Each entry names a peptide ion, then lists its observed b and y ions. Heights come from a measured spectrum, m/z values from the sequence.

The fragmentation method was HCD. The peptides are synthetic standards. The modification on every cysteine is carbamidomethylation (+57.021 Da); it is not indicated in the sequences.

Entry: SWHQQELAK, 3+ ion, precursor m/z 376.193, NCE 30
147.113: 999 <y1>
218.150: 632 <y2>
270.122: 29 <b4++>
274.119: 39 <b2>
331.234: 236 <y3>
411.178: 173 <b3>
427.230: 432 <y7++>
460.277: 142 <y4>
520.270: 39 <y8++>
539.236: 81 <b4>
588.335: 31 <y5>
667.295: 84 <b5>
716.394: 171 <y6>
796.337: 81 <b6>
853.453: 36 <y7>

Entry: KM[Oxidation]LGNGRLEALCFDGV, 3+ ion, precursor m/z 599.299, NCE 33
118.086: 495 <y1>
175.108: 673 <y2>
195.114: 36 <b3++>
276.138: 71 <b2>
290.135: 113 <y3>
387.208: 29 <b7++>
389.222: 28 <b3>
437.203: 49 <y4>
443.750: 15 <b8++>
508.271: 148 <b9++>
543.790: 447 <b10++>
600.332: 999 <b11++>
680.347: 542 <b12++>
753.881: 90 <b13++>
811.395: 231 <b14++>
839.906: 91 <b15++>
1015.535: 19 <b9>
1086.572: 37 <b10>
1199.656: 32 <b11>

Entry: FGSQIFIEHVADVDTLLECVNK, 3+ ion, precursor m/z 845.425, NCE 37
147.113: 288 <y1>
205.097: 769 <b2>
261.156: 999 <y2>
292.129: 155 <b3>
360.224: 322 <y3>
420.188: 334 <b4>
520.255: 740 <y4>
533.272: 185 <b5>
649.297: 616 <y5>
762.381: 844 <y6>
806.904: 125 <y14++>
875.466: 170 <y7>
976.513: 306 <y8>
1091.540: 313 <y9>
1190.609: 137 <y10>
1305.635: 143 <y11>
1376.673: 389 <y12>
1475.741: 79 <y13>
1612.800: 51 <y14>

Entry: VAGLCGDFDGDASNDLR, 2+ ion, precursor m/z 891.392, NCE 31
171.113: 356 <b2>
175.119: 208 <y1>
228.134: 999 <b3>
288.203: 899 <y2>
341.218: 163 <b4>
403.230: 72 <y3>
501.249: 40 <b5>
517.273: 81 <y4>
604.305: 187 <y5>
673.297: 40 <b7>
675.342: 623 <y6>
721.286: 130 <y13++>
790.369: 138 <y7>
806.339: 13 <y15++>
820.366: 10 <b8>
847.390: 869 <y8>
962.417: 645 <y9>
1109.486: 513 <y10>
1224.513: 218 <y11>
1265.510: 17 <b13>
1281.534: 689 <y12>
1441.565: 407 <y13>
1611.670: 38 <y15>

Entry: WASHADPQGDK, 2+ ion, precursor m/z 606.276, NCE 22
147.113: 55 <y1>
258.124: 82 <b2>
262.140: 11 <y2>
319.161: 61 <y3>
345.156: 60 <b3>
434.201: 111 <y8++>
477.717: 636 <y9++>
482.215: 116 <b4>
513.236: 159 <y10++>
544.273: 999 <y5>
553.252: 92 <b5>
659.299: 123 <y6>
668.279: 860 <b6>
730.337: 195 <y7>
867.396: 93 <y8>
893.390: 44 <b8>
950.411: 8 <b9>
954.428: 166 <y9>
1025.465: 39 <y10>
1065.438: 61 <b10>